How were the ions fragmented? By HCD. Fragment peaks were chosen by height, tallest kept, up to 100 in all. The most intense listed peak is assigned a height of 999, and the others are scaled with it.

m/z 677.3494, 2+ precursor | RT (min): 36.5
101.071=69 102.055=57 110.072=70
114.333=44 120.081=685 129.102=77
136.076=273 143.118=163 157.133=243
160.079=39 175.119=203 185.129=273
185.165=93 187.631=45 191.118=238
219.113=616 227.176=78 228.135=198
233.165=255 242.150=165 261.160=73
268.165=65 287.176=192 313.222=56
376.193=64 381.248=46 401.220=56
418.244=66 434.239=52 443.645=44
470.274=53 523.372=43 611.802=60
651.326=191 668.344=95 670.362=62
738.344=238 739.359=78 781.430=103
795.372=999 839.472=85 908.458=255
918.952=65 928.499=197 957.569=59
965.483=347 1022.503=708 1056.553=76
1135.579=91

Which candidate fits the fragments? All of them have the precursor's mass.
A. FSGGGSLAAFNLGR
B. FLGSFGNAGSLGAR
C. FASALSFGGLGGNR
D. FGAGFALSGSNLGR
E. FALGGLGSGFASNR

Which one? E, FALGGLGSGFASNR.

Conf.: 99%
Assigned peaks: 120.08 -> imm. F; 157.13 -> AL-CO internal; 175.12 -> y1; 185.13 -> AL internal; 191.12 -> a2; 219.11 -> b2; 228.14 -> LGG internal; 242.15 -> ALG internal; 376.19 -> y3; 651.33 -> y6; 668.34 -> precursor-H2O++; 738.34 -> y7; 795.37 -> y8; 908.46 -> y9; 965.48 -> y10; 1022.50 -> y11; 1135.58 -> y12